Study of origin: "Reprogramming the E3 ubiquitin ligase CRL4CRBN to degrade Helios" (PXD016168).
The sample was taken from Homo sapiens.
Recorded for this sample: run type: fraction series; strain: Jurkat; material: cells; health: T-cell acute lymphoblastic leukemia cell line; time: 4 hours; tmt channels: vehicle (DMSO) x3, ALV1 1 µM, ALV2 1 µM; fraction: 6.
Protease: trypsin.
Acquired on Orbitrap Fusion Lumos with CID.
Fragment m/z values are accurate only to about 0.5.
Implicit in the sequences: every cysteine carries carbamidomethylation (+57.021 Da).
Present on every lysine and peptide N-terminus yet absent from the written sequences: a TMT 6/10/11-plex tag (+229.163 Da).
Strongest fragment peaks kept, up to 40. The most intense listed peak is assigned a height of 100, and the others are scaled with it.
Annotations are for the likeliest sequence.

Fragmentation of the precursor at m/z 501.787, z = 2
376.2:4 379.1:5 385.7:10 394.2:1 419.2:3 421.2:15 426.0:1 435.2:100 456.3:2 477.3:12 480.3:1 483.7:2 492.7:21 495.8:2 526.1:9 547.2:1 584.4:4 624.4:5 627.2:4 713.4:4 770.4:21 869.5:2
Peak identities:
y4: 419.2
b2: 456.3
b3: 584.4
b4: 713.4
b5: 770.4
b6: 869.5
precursor-H2O^2: 492.7
Suggested sequence: ILQEGVD [99%]
Mods: only the fixed ones
Formula: C41[13C]4H76N9[15N]O15
Calculated mass: 1001.5596 Da
Intensity explained: 24%
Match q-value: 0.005
Source protein: Trifunctional enzyme subunit alpha, mitochondrial (HADHA, P40939)
Protein positions: 561-567
Precursor neutral mass: 1001.559 Da